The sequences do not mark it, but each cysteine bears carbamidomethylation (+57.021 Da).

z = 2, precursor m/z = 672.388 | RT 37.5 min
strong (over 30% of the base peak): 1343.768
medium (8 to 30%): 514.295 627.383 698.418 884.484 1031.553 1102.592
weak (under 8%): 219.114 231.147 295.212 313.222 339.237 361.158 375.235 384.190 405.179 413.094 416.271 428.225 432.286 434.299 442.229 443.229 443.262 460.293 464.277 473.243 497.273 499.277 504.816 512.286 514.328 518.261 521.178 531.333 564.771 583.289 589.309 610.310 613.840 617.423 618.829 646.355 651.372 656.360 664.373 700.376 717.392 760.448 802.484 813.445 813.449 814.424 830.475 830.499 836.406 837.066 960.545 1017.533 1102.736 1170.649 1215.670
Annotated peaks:
514.30	y4
627.38	y5 +I
698.42	y6 +A
813.45	y7 +D
884.48	y8 +A
1031.55	y9 +F
1102.59	y10 +A
1215.67	y11 +L
313.22	b3 +KLA
460.29	b4 +F
531.33	b5 +A
646.36	b6 +D
717.39	b7 +A
830.48	b8 +I
497.27	y4-NH3
295.21	b3-H2O
443.26	b4-NH3
813.45	b8-NH3
802.48	a8
1343.77	prec
219.11	AF internal
405.18	AFAD internal
Rank 1: KLAFADAIPLER (confidence 99%)
Modified residues: none; Share of listed intensity explained: 82%; Cleavages seen: 8 of 11; Taxon: Caulobacter vibrioides; Measured neutral mass: 1342.761 Da; Order taken from the database: P9-R12

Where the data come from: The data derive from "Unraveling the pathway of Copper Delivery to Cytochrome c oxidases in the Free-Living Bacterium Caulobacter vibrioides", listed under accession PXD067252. Taxonomy: Caulobacter vibrioides NA1000. Recorded for this sample: strain: NA1000; material: whole cells. Cleaved with trypsin. Instrument of acquisition: timsTOF Pro.